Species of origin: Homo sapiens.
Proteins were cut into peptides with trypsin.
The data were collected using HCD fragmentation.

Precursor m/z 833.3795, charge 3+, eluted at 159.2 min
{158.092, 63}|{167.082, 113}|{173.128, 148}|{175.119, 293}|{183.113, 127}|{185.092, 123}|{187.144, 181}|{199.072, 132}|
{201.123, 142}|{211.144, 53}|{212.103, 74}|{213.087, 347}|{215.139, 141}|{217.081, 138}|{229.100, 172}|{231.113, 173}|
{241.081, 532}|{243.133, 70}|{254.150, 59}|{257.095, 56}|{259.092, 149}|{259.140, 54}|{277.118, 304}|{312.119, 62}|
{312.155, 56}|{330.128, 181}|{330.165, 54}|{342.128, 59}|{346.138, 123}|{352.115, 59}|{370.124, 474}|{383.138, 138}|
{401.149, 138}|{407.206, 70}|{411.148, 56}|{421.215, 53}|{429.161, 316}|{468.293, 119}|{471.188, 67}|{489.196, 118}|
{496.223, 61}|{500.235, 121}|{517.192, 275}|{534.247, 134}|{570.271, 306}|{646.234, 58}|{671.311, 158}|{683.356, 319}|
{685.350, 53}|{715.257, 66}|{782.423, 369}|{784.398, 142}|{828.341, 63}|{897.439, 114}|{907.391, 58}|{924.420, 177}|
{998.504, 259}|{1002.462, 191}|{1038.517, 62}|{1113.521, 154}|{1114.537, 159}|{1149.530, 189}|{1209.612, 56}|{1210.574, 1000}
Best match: (-17.03)-QEEFESIEEALPDTDVLYMTR (99%)
Elemental formula: C109H164N24O41S; Error: -1.6 ppm; Matched intensity: 69%; Backbone bonds with an ion: 13 of 20; Protein match: Multifunctional protein CAD (CAD, P27708); Location: 2126-2146; Species: Homo sapiens; Measured neutral mass: 2497.117 Da; Residues whose order the peaks leave open: Q1-E2, S6-L11, M19-T20
Fragment annotation:
y1-NH3 158.09
int SI-CO 173.13
y1 175.12
int SI-H2O 183.11
int ES-H2O 199.07
int SI 201.12
int LP 211.14
a2 213.09
int IE-CO 215.14
int ES 217.08
b2 241.08
int IE 243.13
int EE 259.09
y2-NH3 259.14
int EF 277.12
int EEA-H2O 312.12
int ESI-H2O 312.16
int EEA 330.13
int ESI 330.17
a3 342.13
b3-H2O 352.12
b3 370.12
y3 407.21
int PDTD 429.16
a4 489.20
b4 517.19
y4 570.27
b5 646.23
y5 683.36
b6-H2O 715.26
y6 782.42
b7-H2O 828.34
y7 897.44
y8 998.50
y9 1113.52
y10 1210.57